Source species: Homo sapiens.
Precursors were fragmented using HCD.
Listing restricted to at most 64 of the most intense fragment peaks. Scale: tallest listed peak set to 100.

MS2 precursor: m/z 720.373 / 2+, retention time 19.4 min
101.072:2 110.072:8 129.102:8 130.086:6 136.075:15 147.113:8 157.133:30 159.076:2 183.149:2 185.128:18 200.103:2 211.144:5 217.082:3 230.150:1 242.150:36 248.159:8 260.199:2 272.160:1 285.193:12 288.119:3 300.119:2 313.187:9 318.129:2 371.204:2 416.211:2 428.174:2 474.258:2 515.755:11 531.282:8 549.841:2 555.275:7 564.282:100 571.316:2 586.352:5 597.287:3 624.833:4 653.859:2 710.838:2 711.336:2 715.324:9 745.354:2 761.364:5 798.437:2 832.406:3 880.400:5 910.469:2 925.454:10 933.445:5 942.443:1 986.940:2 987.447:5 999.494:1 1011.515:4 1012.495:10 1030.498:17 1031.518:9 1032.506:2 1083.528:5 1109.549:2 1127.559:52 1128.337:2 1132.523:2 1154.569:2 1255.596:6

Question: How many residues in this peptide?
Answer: The peptide has 15 residues.

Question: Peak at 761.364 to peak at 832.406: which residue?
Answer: The residue mass of alanine (A) is 71.037, which matches the gap of 71.042.

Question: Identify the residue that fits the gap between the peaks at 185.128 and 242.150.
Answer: Gap: 57.022 | Match: glycine (G) | Residue mass: 57.021

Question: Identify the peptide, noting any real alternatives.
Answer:
1) AIGAPPTATEGPETK	firm, 99%

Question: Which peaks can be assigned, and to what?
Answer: y1-H2O+ 129.102; y1-NH3+ 130.086; y1+ 147.113; a2+ 157.133; b2+ 185.128; y2-H2O+ 230.150; b3+ 242.150; y2+ 248.159; a4+ 285.193; b4+ 313.187; y4+ 474.258; y10++ 515.755; y5+ 531.282; y11-H2O++ 555.275; y11++ 564.282; internal-PPTATE 597.287; y7+ 761.364; y8+ 832.406; y9+ 933.445; y10-H2O+ 1012.495; y10+ 1030.498; y11-H2O+ 1109.549; y11+ 1127.559; y13+ 1255.596
Probable co-eluting peptide: ASEAASPLPDSPGDK (2+), giving b2+ 159.076; b3+ 288.119; y4+ 416.211; y7+ 715.324; y11+ 1083.528; y12+ 1154.569